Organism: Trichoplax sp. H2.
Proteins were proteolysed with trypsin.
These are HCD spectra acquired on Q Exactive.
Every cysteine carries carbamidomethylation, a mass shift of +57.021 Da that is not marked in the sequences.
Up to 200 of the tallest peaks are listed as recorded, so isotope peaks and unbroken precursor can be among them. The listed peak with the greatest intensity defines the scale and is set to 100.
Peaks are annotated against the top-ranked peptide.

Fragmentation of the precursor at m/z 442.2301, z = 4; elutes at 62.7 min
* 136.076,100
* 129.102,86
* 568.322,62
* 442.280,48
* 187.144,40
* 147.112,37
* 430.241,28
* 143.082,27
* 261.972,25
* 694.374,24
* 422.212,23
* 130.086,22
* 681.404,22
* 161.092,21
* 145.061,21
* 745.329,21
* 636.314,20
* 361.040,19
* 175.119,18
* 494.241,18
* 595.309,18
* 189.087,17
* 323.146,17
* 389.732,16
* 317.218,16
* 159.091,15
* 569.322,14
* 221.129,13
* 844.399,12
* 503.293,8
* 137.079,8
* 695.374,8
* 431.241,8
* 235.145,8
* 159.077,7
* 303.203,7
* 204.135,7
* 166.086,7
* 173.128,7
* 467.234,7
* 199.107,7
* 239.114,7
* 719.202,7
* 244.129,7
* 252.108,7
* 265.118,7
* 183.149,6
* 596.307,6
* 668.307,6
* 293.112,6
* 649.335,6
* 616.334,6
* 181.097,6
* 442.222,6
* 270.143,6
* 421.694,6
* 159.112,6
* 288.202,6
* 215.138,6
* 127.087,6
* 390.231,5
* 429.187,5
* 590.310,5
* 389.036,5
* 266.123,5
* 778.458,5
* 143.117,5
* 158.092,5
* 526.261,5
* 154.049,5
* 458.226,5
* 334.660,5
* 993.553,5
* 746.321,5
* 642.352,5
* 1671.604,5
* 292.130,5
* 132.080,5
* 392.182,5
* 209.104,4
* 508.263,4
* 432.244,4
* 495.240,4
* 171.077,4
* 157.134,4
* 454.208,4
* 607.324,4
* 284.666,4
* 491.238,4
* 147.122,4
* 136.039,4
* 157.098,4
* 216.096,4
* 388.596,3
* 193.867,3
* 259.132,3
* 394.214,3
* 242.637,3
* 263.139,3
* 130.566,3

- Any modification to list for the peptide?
  Modifications to report: none.

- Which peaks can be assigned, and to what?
  y1 +K at 147.112, y3 +AV at 317.218, y3++ at 159.112, y6 +GGH at 568.322, y6++ at 284.666, y7 +L at 681.404, y8 +P at 778.458, y8++ at 389.732, y11 +TGG at 993.553, y13++ +HT at 616.334, y15+++ +YQ at 508.263, b2 +SG at 145.061, b3 +V at 244.129, y1-H2O at 129.102, y1-NH3 at 130.086, y13-H2O++ at 607.324, int. TGG at 216.096, int. GGH at 252.108, int. GHA at 266.123, int. GGHA at 323.146, int. YQH at 429.187, immonium Y at 136.076, immonium Y M+1 at 137.079, y8++ M+1 at 390.231, y6 M+1 at 569.322

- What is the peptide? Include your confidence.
  SGVYQHTTGGPLGGHAVK (confident, 99%)

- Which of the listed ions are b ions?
  b2 and b3.

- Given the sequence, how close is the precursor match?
  Calculation gives m/z 442.2300, hence an error of +0.3 ppm.